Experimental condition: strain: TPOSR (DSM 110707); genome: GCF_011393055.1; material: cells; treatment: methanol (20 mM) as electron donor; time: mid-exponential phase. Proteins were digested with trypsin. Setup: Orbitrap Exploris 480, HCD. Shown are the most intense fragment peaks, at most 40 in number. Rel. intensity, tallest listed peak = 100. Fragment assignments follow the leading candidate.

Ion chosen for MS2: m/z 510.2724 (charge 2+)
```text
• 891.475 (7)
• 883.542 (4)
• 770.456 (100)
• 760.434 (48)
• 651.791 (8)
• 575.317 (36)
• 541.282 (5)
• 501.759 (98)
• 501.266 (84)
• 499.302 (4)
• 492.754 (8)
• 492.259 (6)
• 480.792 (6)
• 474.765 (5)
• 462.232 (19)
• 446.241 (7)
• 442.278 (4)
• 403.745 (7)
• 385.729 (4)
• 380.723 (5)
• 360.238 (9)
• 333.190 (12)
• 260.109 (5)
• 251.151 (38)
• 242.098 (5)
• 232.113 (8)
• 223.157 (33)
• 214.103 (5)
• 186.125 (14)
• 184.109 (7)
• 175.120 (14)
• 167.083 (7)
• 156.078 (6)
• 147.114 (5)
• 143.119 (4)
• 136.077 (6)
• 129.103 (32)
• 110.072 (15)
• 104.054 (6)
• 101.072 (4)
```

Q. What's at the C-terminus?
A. R (arginine).

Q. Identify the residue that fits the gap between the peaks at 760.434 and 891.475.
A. The spacing of 131.041 matches methionine (M), whose residue mass is 131.040.

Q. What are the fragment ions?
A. 175.12 [y1], 333.19 [y3], 462.23 [y4], 575.32 [y5], 760.43 [y7], 380.72 [y7^2+], 891.48 [y8], 446.24 [y8^2+], 260.11 [b2], 242.10 [b2-H2O], 541.28 [b5-NH3], 101.07 [a1], 232.11 [a2], 501.27 [p-H2O^2+], 501.76 [p-NH3^2+], 186.13 [internal GK], 104.05 [M immonium]

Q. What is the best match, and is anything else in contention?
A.
- QMGKLESAR [confident, 99%]

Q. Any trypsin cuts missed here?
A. 1, located after K4.